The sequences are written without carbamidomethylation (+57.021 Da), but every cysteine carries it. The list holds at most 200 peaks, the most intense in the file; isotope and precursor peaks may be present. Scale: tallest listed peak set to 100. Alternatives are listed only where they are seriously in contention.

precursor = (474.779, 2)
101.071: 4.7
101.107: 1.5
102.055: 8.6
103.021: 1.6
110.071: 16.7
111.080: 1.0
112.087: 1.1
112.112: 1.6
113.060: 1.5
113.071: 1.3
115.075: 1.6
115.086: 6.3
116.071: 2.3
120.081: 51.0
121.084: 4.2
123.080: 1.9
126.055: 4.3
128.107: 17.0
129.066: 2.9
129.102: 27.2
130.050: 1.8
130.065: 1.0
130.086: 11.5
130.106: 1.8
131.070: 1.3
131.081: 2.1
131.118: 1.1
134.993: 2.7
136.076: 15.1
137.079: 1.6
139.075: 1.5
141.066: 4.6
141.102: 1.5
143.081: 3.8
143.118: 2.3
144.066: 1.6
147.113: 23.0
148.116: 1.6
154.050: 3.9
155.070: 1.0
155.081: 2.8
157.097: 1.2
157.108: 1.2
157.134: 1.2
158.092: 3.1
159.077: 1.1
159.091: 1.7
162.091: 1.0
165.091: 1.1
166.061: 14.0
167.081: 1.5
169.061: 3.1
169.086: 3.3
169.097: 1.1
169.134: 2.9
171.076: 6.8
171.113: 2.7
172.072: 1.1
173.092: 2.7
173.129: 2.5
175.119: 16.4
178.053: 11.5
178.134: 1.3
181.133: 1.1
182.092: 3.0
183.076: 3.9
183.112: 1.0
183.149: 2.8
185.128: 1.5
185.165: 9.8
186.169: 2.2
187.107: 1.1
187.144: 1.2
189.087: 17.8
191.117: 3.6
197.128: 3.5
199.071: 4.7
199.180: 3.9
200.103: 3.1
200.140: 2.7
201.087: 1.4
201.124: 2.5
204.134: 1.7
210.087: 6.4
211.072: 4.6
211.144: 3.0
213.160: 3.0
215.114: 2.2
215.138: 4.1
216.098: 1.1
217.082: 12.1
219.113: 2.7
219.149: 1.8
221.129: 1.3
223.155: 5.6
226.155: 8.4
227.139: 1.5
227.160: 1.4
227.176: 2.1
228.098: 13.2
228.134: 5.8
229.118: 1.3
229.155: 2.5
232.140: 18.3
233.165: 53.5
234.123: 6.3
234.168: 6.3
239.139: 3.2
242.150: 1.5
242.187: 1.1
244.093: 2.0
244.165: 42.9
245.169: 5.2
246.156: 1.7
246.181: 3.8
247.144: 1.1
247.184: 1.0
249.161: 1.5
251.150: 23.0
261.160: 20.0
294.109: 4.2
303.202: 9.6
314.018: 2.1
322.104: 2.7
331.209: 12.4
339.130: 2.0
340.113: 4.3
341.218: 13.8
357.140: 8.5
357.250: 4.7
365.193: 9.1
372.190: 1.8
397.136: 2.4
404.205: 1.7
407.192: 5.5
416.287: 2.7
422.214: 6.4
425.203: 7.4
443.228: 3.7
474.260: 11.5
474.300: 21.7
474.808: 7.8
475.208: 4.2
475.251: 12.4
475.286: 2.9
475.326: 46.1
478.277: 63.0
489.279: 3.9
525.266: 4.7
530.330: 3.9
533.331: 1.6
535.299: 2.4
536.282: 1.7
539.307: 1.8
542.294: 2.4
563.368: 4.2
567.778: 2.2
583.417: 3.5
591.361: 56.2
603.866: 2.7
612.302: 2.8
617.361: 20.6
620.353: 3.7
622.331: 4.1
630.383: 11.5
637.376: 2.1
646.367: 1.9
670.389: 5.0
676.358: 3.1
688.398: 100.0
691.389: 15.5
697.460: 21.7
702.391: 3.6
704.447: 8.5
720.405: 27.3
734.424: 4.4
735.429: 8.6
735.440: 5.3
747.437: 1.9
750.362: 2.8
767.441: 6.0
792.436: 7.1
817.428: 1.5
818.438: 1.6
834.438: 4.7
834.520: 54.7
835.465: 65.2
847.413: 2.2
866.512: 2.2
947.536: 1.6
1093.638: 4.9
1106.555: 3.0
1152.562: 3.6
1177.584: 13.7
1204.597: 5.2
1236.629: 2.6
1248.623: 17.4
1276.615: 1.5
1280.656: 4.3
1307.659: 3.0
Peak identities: 147.113 [y1 +K]; 246.181 [y2 +V]; 303.202 [y3 +G]; 416.287 [y4 +L]; 530.330 [y5 +N]; 617.361 [y6 +S]; 688.398 [y7 +A]; 835.465 [y8 +F]; 261.160 [b2 +IF]; 129.102 [y1-H2O]; 130.086 [y1-NH3]; 229.155 [y2-NH3]; 670.389 [y7-H2O]; 818.438 [y8-NH3]; 233.165 [a2]; 372.190 [internal-SNLG]; 101.107 [K immonium]; 120.081 [F immonium]; 121.084 [F immonium 13C]; 148.116 [y1 13C]; 234.168 [a2 13C]; 247.184 [y2 13C]
Top hit: IFASNLGVK
Match confidence: 0.99
Other candidates: none found
PTMs: none
Molecular formula: C44H73N11O12
Theoretical neutral mass: 947.5440 Da
Intensity explained: 28%
Backbone bonds with an ion: 8 of 8
Observed mass: 947.543 Da
Stretches of unproven order: none

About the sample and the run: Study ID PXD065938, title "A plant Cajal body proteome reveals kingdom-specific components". The biological source of the sample is Nicotiana benthamiana. Recorded for this sample: material: leaf nuclear fractions and isolated Cajal bodies; extract: fluorescence-activated sorted nuclei and particles, crosslink reversed; method: label-free, Orbitrap Exploris 480, top20 HCD; pooled peak list. Enzymatic digestion was performed using trypsin. Fragment peaks have been charge-reduced to 1+ wherever their charge could be determined.